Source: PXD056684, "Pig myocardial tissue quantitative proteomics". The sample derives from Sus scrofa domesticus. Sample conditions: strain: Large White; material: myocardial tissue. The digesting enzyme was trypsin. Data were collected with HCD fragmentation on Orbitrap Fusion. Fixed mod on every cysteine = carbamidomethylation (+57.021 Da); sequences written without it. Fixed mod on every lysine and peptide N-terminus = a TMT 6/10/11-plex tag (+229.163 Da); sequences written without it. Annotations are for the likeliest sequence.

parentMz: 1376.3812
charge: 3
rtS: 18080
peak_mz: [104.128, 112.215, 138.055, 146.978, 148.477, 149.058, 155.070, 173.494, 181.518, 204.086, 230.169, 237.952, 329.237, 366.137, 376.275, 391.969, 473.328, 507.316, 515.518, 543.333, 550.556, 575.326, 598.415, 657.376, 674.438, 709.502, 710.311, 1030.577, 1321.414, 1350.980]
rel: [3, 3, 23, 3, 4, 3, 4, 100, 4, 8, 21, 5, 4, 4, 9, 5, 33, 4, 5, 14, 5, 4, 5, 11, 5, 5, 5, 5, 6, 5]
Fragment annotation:
ion	m/z
y1 +K	376.275
y2 +P	473.328
b1 +V	329.237
b3 +VD	543.333
b4 +N	657.376
b7 +PIY	1030.577
tag ion	230.169
Assignment: VVDNPIYLSDMGAALTGAESHELQDVLEETNIPK
Probability: 60%
Other possibilities: another sequence or form - 40%
Precursor neutral mass: 4126.122 Da